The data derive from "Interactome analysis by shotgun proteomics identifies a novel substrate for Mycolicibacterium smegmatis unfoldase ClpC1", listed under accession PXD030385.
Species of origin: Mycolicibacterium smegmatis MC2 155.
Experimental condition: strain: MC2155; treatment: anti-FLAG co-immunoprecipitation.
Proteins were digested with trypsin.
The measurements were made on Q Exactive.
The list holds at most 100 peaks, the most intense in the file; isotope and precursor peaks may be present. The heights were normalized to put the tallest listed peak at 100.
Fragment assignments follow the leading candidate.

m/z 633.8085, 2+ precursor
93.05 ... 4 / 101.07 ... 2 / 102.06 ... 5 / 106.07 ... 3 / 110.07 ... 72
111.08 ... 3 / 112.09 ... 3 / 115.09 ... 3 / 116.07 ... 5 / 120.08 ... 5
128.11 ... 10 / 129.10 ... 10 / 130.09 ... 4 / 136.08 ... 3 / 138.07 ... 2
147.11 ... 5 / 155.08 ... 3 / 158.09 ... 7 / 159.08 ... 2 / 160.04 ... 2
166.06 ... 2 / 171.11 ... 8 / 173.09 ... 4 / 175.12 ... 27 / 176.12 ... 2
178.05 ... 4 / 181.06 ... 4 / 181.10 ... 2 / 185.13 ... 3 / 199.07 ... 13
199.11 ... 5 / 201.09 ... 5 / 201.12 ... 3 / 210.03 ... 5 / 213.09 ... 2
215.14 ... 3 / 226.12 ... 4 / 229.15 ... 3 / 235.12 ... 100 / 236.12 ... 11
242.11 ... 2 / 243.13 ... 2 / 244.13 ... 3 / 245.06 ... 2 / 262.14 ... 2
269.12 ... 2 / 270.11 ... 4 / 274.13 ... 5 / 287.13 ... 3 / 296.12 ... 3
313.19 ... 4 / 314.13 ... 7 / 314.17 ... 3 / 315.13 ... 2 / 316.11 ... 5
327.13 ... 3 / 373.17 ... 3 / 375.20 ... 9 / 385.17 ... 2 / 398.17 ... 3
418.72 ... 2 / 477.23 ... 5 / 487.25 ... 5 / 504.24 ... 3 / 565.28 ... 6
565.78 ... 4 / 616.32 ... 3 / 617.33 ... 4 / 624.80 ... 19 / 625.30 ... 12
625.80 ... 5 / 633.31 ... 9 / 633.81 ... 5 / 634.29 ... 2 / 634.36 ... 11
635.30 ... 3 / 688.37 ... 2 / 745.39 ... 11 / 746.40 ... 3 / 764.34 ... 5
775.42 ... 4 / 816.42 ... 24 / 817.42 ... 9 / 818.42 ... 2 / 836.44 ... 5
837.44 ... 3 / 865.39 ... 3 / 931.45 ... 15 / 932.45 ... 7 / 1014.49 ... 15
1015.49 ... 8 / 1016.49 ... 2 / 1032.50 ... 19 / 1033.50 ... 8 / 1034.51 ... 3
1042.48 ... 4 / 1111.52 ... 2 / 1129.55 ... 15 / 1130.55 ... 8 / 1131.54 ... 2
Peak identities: y1+ +R = 175.12; y3+ +AE = 375.20; y4+ +E = 504.24; y5+ +L = 617.33; y6+ +A = 688.37; y7+ +G = 745.39; y8+ +A = 816.42; y9+ +D = 931.45; y10+ +T = 1032.50; y11+ +P = 1129.55; y11++ = 565.28; b2+ +HP = 235.12; y1-NH3+ = 158.09; y2-NH3+ = 287.13; y10-H2O+ = 1014.49; precursor-H2O++ = 624.80; precursor++ = 633.81; internal PT-CO = 171.11; internal EA-CO = 173.09; internal PT-H2O = 181.10; internal AL = 185.13; internal PT = 199.11; internal EA = 201.09; internal LE-CO = 215.14; internal LE = 243.13; internal PTD-H2O = 296.12; internal AGAL = 313.19; internal PTD = 314.13; internal ALE = 314.17; internal DAGA = 315.13; internal PTDA = 385.17; Imm-E = 102.06; Imm-H = 110.07; Imm-R-NH3 = 112.09; Imm-H 13C = 111.08; y1+ 13C = 176.12; b2+ 13C = 236.12; y11++ 13C = 565.78; precursor-H2O++ 13C = 625.30; precursor-H2O++ 13C2 = 625.80; y7+ 13C = 746.40; y8+ 13C = 817.42; y8+ 13C2 = 818.42; y9+ 13C = 932.45; y10-H2O+ 13C = 1015.49; y10-H2O+ 13C2 = 1016.49; y10+ 13C = 1033.50; y11+ 13C = 1130.55
Proposed peptide: HPTDAGALEAER
Confidence: almost certain, 99%
Mods: none
Formula: C52H83N17O20
Cleavages seen: 10 of 11
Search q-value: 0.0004
Source protein: Trypsin (MSMEG_5070, A0R2D2)
Protein's organism: Mycolicibacterium smegmatis
Measured neutral mass: 1265.602 Da